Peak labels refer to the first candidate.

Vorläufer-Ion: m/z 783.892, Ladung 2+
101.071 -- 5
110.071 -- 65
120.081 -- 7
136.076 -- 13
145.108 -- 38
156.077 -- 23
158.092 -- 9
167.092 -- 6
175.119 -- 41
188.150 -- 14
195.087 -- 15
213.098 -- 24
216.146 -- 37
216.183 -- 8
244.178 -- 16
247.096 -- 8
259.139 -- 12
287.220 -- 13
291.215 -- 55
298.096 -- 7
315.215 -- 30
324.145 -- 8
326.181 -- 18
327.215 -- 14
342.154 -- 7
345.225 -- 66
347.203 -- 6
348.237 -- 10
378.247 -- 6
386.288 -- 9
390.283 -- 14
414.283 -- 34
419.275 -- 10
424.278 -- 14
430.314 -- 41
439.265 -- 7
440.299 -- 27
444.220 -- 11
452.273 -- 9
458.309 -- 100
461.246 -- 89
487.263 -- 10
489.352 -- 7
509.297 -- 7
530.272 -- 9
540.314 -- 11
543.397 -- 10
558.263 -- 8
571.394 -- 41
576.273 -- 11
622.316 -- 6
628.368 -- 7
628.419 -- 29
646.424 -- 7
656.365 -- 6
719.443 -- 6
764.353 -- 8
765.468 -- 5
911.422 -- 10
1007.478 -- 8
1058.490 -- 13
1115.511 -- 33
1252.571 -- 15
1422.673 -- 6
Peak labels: 110.071 imm. H; 120.081 imm. F; 145.108 tag ion; 158.092 y1-NH3; 175.119 y1; 188.150 a1; 216.146 b1; 259.139 y2-NH3; 287.220 a2; 315.215 b2; 342.154 internal HGF; 347.203 y3; 424.278 a3; 444.220 y4-NH3; 452.273 b3; 461.246 y4; 509.297 b4; 558.263 y10++; 576.273 y5; 628.368 a5; 656.365 b5; 764.353 y7; 911.422 y8; 1058.490 y9; 1115.511 y10; 1252.571 y11
Best hit: [iTRAQ4plex]-AVHGFFTSN[Deamidated]NATR (confident)
Modifications: an iTRAQ 4-plex tag on the N-terminus and deamidation on N9
Elemental formula: C66[13C]3H103N20[15N]O21
Share of listed intensity explained: 43%
Bonds covered: 10 of 12
Species: Mus musculus
Measured neutral mass: 1565.769 Da
Order not fixed by the main ion series: T7-S8, A11-T12

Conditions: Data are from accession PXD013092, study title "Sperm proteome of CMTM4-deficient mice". Sample from Mus musculus. The sample: material: sperm; itraq mix: Cmtm4 knockout and wild type. The proteins underwent trypsin digestion. Acquisition was done on Q Exactive.